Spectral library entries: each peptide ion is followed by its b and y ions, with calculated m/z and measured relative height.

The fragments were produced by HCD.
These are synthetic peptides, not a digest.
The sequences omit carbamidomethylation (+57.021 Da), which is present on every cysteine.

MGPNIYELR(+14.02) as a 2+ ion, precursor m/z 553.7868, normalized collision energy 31
189.069	5	b2
189.135	8	y1
286.122	3	b3
302.219	22	y2
354.208	10	y5^2
400.165	4	b4
431.261	20	y3
459.756	61	y7^2
488.267	10	y8^2
513.249	4	b5
594.325	100	y4
707.409	36	y5
821.452	33	y6
918.504	15	y7
975.526	26	y8

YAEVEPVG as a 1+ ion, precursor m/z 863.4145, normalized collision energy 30
175.108	28	y2
235.108	37	b2
272.160	100	y3
364.150	77	b3
401.203	13	y4
463.219	24	b4
592.261	11	b5
689.314	7	b6

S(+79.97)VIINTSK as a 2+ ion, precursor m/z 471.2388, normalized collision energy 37
147.113	34	y1
234.145	34	y2
267.074	5	b2
335.193	39	y3
338.205	2	y6^2
449.235	78	y4
562.320	100	y5
675.404	65	y6
774.472	6	y7

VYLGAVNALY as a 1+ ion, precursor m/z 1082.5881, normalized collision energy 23
263.139	1	b2
295.165	1	y2
376.223	1	b3
433.245	2	b4
480.245	5	y4
504.282	31	b5
579.314	7	y5
603.350	44	b6
650.351	3	y6
707.372	9	y7
717.393	21	b7
788.430	100	b8
820.456	19	y8
901.514	92	b9
983.520	1	y9

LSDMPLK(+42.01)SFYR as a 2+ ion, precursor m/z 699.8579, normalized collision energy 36
175.119	7	y1
201.123	5	b2
316.150	37	b3
338.182	3	y2
476.766	18	y7^2
485.251	3	y3
542.286	1	y8^2
572.283	17	y4
742.388	19	y5
855.472	15	y6
952.525	100	y7
1083.566	13	y8
1198.593	12	y9
1285.625	10	y10

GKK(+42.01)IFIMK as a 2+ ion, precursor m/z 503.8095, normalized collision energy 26
147.113	55	y1
186.124	49	b2
278.153	53	y2
308.694	1	b5^2
356.229	32	b3
365.237	3	b6^2
391.237	19	y3
411.251	7	y6^2
430.757	2	b7^2
469.313	20	b4
475.299	19	y7^2
538.306	34	y4
616.382	21	b5
651.390	52	y5
729.466	41	b6
821.495	100	y6
860.506	28	b7

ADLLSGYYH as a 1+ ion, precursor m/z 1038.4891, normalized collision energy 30
156.077	100	y1
187.071	2	b2
300.155	43	b3
319.140	99	y2
413.239	12	b4
482.203	17	y3
500.271	4	b5
539.225	32	y4
557.293	14	b6
626.257	51	y5
720.356	17	b7
739.341	13	y6
852.425	15	y7
883.420	7	b8